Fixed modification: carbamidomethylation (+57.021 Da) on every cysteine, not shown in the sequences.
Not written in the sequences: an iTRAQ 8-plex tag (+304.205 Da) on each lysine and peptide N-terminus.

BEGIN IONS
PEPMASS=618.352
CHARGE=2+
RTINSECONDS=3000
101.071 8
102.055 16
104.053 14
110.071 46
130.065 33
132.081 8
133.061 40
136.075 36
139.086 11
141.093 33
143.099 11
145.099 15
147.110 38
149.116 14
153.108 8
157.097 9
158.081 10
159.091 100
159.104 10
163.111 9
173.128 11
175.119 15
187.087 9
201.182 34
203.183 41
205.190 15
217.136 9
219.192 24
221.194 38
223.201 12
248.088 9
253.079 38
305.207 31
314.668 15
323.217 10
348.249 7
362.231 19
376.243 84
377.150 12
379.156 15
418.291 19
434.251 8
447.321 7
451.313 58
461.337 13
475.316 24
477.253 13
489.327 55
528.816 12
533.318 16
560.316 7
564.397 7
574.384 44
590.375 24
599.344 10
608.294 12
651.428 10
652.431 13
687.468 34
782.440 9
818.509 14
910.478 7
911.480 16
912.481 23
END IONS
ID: GIVIMIGDN
Match probability: 0.85
PTMs: only the fixed ones | Theoretical neutral mass: 1234.6898 Da | Share of listed intensity explained: 15% | Bonds covered: 7 of 8 | Observed mass: 1234.689 Da | Cleavage: one end was not made by the enzyme | Order taken from the database: I6-G7
Fragment matches:
imm M	104.053
y1	133.061
y2	248.088
b1	362.231
a2	447.321
b2	475.316
b3	574.384
b4	687.468
b5	818.509

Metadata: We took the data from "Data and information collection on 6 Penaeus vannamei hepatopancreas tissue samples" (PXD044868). The sample was prepared from Penaeus vannamei. Recorded for this sample: material: hepatopancreas; treatment: white spot syndrome virus infection; time: 12 h post infection. The protease here was trypsin. Spectra were acquired on Q Exactive HF.